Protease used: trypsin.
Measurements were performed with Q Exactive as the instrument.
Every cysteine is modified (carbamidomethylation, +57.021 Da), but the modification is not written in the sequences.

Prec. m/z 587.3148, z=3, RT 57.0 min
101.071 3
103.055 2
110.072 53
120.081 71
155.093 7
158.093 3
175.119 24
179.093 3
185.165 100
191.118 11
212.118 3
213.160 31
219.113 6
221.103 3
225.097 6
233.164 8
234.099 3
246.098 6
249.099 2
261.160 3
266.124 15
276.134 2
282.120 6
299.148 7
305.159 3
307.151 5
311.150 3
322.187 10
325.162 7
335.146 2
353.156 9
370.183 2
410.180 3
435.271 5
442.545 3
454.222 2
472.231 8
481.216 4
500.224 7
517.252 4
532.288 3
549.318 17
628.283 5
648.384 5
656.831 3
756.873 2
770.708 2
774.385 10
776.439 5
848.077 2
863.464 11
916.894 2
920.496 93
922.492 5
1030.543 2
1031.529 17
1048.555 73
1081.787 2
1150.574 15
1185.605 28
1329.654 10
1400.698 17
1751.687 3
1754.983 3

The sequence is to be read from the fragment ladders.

The precursor at m/z 587.3148, charge 3+, has a neutral mass of 1758.923 Da.

Here is the y series, read from the C-terminus and starting from water plus a proton (19.018):
y1 175.119: +156.101 = R
y2 322.187: +147.068 = F
y3 435.271: +113.084 = L/I
y4 549.318: +114.047 = N
y5 648.384: +99.066 = V
y6 776.439: +128.055 = Q
y7 863.464: +87.025 = S
y8 920.496: +57.032 = G
y9 1048.555: +128.059 = Q
y10 1185.605: +137.050 = H
y12 1329.654: +144.049 = a gap that fits G + S (order open)
y13 1400.698: +71.044 = A
Subtract the last y ion from the whole peptide (MH+): 359.23 = residues left unassigned

These steps get as far as <359.23>A<144.049>HQGSQVNLFR, leaving the gaps open. Any L could be I.

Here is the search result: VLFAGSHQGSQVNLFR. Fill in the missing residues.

359.23 Da is VLF, whose residues add up to 359.221.
144.049 Da is GS, whose residues add up to 144.053.
The peptide's calculated mass is 1758.917 Da.

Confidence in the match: very high
Annotation: {"Q immonium": 101.07, "H immonium": 110.07, "F immonium": 120.08, "y1-NH3": 158.09, "y1": 175.12, "a2": 185.17, "internal FA-CO": 191.12, "b2": 213.16, "internal FA": 219.11, "internal SH": 225.10, "internal LF-CO": 233.16, "internal LF": 261.16, "internal HQ": 266.12, "internal FAG": 276.13, "internal GSH": 282.12, "y2-NH3": 305.16, "y2": 322.19, "internal SHQ-H2O": 335.15, "internal SHQ": 353.16, "internal GSHQ": 410.18, "y3": 435.27, "y4-NH3": 532.29, "y4": 549.32, "y5": 648.38, "y12-NH3 2+": 656.83, "y14 2+": 774.39, "y6": 776.44, "y7": 863.46, "y8": 920.50, "y9-H2O": 1030.54, "y9-NH3": 1031.53, "y9": 1048.56, "y10": 1185.61, "y12": 1329.65, "y13": 1400.70}